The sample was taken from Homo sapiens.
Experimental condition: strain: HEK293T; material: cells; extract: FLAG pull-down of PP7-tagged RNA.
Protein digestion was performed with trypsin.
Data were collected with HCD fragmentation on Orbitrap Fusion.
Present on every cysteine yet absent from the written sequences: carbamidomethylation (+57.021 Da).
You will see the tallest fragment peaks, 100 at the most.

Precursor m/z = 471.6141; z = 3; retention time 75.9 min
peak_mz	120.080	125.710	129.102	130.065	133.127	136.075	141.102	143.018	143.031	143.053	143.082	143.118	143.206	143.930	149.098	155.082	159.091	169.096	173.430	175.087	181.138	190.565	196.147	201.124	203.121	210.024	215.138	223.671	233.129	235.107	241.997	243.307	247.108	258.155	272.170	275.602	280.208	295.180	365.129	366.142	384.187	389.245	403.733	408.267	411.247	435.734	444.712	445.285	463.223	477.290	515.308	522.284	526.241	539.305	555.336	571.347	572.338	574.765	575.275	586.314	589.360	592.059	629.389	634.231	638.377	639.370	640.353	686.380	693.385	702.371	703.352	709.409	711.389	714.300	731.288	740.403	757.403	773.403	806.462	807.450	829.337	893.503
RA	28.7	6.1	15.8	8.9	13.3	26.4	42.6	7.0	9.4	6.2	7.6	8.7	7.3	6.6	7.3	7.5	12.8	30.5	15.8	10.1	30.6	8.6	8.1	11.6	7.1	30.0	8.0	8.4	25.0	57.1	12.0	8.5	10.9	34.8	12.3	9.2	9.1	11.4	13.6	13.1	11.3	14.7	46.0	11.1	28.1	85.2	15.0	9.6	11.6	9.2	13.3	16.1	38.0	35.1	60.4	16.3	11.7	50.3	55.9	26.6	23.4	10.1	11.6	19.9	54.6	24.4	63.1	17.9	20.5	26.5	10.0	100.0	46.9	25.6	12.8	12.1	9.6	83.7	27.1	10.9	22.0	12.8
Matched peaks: 640.353 y5, 711.389 y6, 403.733 y7-H2O 2+, 539.305 y4, 181.138 y1, 411.247 y3, 806.462 y7-H2O, 589.360 b5, 693.385 y6-H2O, 571.347 b5-H2O, 522.284 y4-NH3, 389.245 b3, 893.503 y8-H2O, 572.338 b5-NH3, 295.180 b5 2+, 807.450 y7-NH3, 280.208 y2
Best hit: K(+4)QQISLATQMVR(+6)
Estimated confidence: secure, 99%
Close rivals: nothing close
Mods: a SILAC label on K1 and a heavy SILAC label on R12 | Molecular formula: C53[13C]6H103[2H]4N19O18S | Error: -0.7 ppm | Intensity explained: 23% | Bond coverage: 8 of 11 | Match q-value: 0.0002 | Protein match: T-complex protein 1 subunit epsilon (CCT5, P48643) | Precursor neutral mass: 1411.820 Da